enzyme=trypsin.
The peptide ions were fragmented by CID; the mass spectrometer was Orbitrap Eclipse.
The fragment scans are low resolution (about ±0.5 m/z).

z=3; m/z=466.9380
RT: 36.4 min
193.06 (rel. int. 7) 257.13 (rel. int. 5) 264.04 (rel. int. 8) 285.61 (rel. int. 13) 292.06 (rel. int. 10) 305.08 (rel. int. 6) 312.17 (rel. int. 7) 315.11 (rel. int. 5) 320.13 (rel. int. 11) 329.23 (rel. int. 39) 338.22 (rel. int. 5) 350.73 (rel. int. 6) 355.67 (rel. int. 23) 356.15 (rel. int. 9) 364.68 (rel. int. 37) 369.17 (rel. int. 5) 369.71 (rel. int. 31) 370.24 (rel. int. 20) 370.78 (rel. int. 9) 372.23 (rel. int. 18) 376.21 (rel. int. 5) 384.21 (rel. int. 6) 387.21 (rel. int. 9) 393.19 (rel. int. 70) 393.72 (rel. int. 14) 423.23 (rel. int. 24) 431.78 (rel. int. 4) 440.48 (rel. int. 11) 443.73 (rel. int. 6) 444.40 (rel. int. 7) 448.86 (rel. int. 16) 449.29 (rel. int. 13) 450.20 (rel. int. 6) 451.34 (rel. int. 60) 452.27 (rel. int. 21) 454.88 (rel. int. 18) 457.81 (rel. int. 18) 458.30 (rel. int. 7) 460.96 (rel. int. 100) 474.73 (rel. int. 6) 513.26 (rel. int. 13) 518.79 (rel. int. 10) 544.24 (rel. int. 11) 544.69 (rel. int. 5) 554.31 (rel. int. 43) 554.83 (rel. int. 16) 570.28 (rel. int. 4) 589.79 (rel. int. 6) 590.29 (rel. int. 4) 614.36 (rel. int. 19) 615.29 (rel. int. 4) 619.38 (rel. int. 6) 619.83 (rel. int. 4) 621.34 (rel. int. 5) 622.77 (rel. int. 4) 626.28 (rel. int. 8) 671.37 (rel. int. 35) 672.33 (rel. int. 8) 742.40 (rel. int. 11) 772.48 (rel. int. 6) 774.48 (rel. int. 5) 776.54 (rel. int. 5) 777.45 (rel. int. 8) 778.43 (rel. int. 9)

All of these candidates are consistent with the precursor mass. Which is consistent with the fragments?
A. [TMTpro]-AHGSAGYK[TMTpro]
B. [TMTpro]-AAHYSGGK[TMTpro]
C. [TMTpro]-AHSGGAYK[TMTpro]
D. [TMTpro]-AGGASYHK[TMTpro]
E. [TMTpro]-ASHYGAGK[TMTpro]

Option: A; peptide: [TMTpro]-AHGSAGYK[TMTpro].

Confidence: 0.99
Annotated peaks:
- 285.61: b3++
- 320.13: b4-H2O++
- 329.23: b4++
- 355.67: b5-H2O++
- 364.68: b5++
- 376.21: b1+
- 393.19: b6++
- 443.73: y6++
- 451.34: y1+
- 452.27: y1+ M+1
- 460.96: parent-H2O+++
- 474.73: b7++
- 513.26: b2+
- 570.28: b3+
- 614.36: y2+
- 615.29: y2+ M+1
- 671.37: y3+
- 672.33: y3+ M+1
- 742.40: y4+